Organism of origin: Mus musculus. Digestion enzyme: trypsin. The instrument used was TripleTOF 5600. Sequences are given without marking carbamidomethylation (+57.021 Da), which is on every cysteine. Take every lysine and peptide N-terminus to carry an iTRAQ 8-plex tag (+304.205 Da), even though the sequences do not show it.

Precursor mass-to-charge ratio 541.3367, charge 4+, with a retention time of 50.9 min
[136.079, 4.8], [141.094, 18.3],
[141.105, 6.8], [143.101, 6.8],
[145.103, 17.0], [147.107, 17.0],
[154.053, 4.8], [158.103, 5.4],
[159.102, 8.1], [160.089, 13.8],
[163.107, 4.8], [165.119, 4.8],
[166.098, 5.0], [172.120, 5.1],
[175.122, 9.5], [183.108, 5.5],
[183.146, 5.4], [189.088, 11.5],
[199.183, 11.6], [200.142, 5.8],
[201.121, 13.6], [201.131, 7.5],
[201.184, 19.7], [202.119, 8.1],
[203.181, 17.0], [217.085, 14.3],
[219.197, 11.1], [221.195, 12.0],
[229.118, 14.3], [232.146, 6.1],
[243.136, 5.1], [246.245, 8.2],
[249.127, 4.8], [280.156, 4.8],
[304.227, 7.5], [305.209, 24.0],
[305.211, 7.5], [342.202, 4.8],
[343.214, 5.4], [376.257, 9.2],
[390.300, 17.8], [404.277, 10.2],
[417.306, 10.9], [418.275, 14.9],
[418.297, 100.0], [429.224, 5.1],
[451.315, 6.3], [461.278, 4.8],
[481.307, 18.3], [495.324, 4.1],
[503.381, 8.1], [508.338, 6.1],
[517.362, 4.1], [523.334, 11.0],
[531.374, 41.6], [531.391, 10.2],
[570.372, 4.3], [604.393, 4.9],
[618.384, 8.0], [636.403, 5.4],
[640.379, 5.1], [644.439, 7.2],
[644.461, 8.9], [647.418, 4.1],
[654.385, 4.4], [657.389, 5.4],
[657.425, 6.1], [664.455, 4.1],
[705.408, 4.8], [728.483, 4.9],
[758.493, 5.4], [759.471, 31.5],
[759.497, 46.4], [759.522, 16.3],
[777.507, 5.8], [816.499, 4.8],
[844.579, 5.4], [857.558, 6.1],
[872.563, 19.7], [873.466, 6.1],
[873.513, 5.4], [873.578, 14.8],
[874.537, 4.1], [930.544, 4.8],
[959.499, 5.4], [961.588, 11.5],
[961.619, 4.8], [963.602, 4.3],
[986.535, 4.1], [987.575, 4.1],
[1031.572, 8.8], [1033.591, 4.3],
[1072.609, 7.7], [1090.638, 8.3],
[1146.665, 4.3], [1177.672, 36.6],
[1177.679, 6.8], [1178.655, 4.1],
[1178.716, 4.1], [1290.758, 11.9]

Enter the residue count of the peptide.
It contains 14 residues.

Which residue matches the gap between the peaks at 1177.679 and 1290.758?
Spacing 113.079 -> leucine or isoleucine (L/I), residue mass 113.084.

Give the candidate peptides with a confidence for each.
IILDLISESPIKGR (firm, 99%)

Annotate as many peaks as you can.
y1 = 175.122, cleaved tag = 305.211, int. ILD = 342.202, a1 = 390.300, b1 = 418.297, y6++ = 481.307, a2 = 503.381, b2 = 531.374, b3 = 644.461, y3-NH3 = 647.418, b4 = 759.497, y12++ = 816.499, a5 = 844.579, y5-NH3 = 857.558, b5 = 872.563, y6 = 961.619, y7 = 1090.638, y8 = 1177.679, y9 = 1290.758

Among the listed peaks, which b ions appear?
b1, b2, b3, b4 and b5.

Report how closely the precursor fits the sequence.
The computed m/z is 541.3397; the error is therefore -5.5 ppm.

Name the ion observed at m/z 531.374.
Assignment for m/z 531.374: b2, i.e. the first 2 residues (II), charge 1+.

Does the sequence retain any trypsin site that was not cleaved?
Number missed: 1, directly after K12.